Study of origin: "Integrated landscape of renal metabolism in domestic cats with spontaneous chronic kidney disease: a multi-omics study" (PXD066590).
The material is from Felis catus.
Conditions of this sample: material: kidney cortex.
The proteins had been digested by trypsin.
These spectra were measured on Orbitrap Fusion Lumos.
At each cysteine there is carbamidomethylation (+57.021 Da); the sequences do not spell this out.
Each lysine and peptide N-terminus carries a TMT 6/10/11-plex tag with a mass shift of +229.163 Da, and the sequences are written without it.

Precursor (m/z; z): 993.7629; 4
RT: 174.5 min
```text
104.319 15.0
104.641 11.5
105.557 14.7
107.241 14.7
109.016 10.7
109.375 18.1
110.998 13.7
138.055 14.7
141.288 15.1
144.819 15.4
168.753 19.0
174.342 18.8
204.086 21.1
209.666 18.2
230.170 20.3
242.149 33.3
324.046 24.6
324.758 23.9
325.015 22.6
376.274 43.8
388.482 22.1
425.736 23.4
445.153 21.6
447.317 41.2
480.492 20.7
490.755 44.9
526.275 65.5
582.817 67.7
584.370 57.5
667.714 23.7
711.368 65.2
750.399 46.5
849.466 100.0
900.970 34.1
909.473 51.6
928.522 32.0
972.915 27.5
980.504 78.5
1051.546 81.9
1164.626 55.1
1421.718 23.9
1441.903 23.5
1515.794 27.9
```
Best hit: FQSSAVMALQEASEAYLVGLFEDTNLCAIHAK (0.90)
Molecular formula: C171[13C]8H281N41[15N]2O54S2
Error: +0.3 ppm
Explained intensity: 49%
Backbone bonds with an ion: 11 of 31
Observed mass: 3971.022 Da
Order not fixed by the main ion series: F1-A5, Q10-E11, A12-V18, G19-L26, C27-I29
Explained peaks:
m/z 849.466: b6
m/z 1051.546: b8
m/z 980.504: b7
m/z 584.370: y3
m/z 1164.626: b9
m/z 909.473: y14^2
m/z 750.399: b5
m/z 376.274: y1
m/z 447.317: y2
m/z 900.970: y14-NH3^2
m/z 242.149: internal LQ
m/z 928.522: y6
m/z 1421.718: b11
m/z 230.170: whole tag